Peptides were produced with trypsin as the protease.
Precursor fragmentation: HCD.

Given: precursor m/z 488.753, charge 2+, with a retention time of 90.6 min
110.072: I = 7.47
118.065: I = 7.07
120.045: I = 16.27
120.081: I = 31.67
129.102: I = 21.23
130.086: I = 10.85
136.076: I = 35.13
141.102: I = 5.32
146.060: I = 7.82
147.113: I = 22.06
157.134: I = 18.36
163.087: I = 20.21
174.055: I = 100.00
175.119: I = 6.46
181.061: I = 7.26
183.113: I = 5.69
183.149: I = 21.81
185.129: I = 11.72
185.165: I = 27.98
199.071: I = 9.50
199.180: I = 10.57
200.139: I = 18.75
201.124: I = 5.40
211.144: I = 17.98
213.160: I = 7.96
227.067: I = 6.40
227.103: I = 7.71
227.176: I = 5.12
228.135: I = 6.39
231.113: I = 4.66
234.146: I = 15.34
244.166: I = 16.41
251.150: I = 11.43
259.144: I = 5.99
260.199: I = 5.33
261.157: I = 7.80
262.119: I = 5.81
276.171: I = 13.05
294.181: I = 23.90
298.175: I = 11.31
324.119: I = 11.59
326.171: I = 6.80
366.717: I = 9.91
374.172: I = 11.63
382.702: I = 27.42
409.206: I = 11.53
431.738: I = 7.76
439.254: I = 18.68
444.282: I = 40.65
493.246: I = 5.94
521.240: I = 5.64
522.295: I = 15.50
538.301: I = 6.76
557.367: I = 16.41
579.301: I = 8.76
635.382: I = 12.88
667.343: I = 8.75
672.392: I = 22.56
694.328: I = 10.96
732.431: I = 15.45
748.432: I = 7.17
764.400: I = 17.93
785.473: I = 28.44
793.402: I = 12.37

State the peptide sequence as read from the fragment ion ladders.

The precursor's neutral mass is 975.491 Da, given m/z 488.753 and charge 2+.

y ladder, read from the C-terminal end, beginning with water plus a proton (19.018):
y1 147.113: +128.095 = K
y2 294.181: +147.068 = F
y3 409.206: +115.025 = D
y4 522.295: +113.089 = L/I
y5 635.382: +113.087 = L/I
y6 732.431: +97.049 = P
Step from the final y ion to the whole peptide (MH+): 244.07 = a gap, perhaps D + E

Combined: [244.07 Da]PLLDFK. These steps give only the mass of each gap. I and L are not distinguished.

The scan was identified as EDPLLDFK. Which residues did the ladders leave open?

ED accounts for the 244.07 gap (calc. 244.070).
The peptide's calculated mass is 975.491 Da.

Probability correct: 99%
Peak identities: 120.08 immonium F; 129.10 y1-H2O; 130.09 y1-NH3; 147.11 y1; 227.07 b2-H2O; 276.17 y2-H2O; 294.18 y2; 324.12 b3-H2O; 366.72 y6++; 409.21 y3; 522.30 y4; 635.38 y5; 732.43 y6
Probable co-eluting peptide: LVPEFFPK (2+, m/z 488.78): 213.16 b2; 244.17 y2; 439.25 b4; 538.30 y4; 667.34 y5; 764.40 y6